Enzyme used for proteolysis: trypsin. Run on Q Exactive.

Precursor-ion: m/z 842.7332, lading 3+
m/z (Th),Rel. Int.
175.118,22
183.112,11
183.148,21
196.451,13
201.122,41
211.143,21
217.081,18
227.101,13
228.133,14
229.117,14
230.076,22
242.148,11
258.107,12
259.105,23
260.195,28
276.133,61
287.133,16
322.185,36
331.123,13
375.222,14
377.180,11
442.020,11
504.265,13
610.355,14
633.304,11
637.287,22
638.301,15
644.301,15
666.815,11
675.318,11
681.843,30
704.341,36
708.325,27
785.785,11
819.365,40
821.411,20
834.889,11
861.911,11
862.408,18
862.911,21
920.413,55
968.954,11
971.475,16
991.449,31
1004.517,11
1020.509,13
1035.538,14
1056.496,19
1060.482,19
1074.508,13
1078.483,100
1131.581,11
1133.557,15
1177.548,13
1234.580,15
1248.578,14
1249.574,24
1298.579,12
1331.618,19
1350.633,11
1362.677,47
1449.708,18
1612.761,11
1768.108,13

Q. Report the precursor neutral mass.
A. 2525.178 Da. Working: subtract the proton mass 1.00728 from the m/z, then multiply by 3.

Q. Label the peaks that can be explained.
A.
  260.20 y2
  375.22 y3
  504.27 y4
  633.30 y5
  704.34 y6
  819.37 y7
  920.41 y8
  991.45 y9
  1078.48 y10
  1177.55 y11
  276.13 b2
  377.18 b3
  1004.52 b8
  1133.56 b9
  1248.58 b10
  675.32 b11++
  1060.48 y10-H2O
  259.11 b2-NH3
  1331.62 b11-H2O
  183.11 int. TV-H2O
  201.12 int. TV
  217.08 int. DT
  229.12 int. DL

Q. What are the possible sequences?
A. FQTIYHTLEDTVSATDAEEDLK (confidence 99%)
Probably co-isolated: FSENQSLNLQIDNAQLAAEDFR/3 at m/z 841.75, with y1 175.12, y2 322.19, y5 637.29, y6 708.33, y7 821.41, y9 1020.51, y11 1249.57